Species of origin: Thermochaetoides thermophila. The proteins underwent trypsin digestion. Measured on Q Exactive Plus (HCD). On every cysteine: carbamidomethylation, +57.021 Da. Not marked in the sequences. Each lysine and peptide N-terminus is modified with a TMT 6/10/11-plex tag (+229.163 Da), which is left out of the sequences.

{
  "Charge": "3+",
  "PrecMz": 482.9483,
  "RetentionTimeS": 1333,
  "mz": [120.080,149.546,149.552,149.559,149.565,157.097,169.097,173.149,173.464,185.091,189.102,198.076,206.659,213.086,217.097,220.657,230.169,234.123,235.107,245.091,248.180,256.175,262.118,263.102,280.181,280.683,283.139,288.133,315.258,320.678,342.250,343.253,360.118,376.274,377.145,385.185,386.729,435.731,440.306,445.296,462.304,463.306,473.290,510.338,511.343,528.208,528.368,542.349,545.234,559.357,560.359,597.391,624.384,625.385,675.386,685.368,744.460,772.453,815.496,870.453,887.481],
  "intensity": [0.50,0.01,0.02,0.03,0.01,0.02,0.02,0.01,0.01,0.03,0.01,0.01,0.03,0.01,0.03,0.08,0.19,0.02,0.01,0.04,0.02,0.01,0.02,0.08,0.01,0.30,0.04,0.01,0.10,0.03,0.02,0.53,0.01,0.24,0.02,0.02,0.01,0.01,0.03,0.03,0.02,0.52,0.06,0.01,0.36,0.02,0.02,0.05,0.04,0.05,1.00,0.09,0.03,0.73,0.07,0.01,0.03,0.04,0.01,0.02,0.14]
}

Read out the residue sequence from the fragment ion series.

The precursor has m/z 482.9483 and charge 3+, which gives a neutral mass of 1445.823 Da.

y ladder as read from the C-terminus, with water plus a proton (19.018) as the base:
y1 376.274: +357.256 = K(+229.16)
y2 463.306: +87.032 = S
y3 560.359: +97.053 = P
y4 675.386: +115.027 = D
Gap from the last y ion to MH+: 771.44 = unidentified residues

b-ion series, N-terminus onward, starting at 1.007 (a proton):
b1 343.253: +342.246 = L/I with the terminal +229.16
b2 440.306: +97.053 = P
b3 511.343: +71.037 = A
b4 625.385: +114.042 = N
b5 772.453: +147.068 = F
b6 887.481: +115.028 = D
Final b -> MH+ less water: 541.34 = unidentified residues

With a calculated mass of 1445.828 Da, LPANFDPSK is the matched peptide. The ladders do not distinguish L from I.

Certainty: 99%
Assigned peaks:
m/z 376.274: y1+
m/z 463.306: y2+
m/z 560.359: y3+
m/z 280.683: y3++
m/z 675.386: y4+
m/z 343.253: b1+
m/z 440.306: b2+
m/z 511.343: b3+
m/z 625.385: b4+
m/z 772.453: b5+
m/z 887.481: b6+
m/z 445.296: y2-H2O+
m/z 542.349: y3-H2O+
m/z 870.453: b6-NH3+
m/z 315.258: a1+
m/z 597.391: a4+
m/z 744.460: a5+
m/z 157.097: internal PS-CO
m/z 169.097: internal PA
m/z 185.091: internal PS
m/z 213.086: internal DP
m/z 234.123: internal NF-CO
m/z 235.107: internal FD-CO
m/z 262.118: internal NF
m/z 263.102: internal FD
m/z 283.139: internal PAN
m/z 377.145: internal NFD
m/z 545.234: internal PANFD
m/z 120.080: F immonium
m/z 230.169: tag ion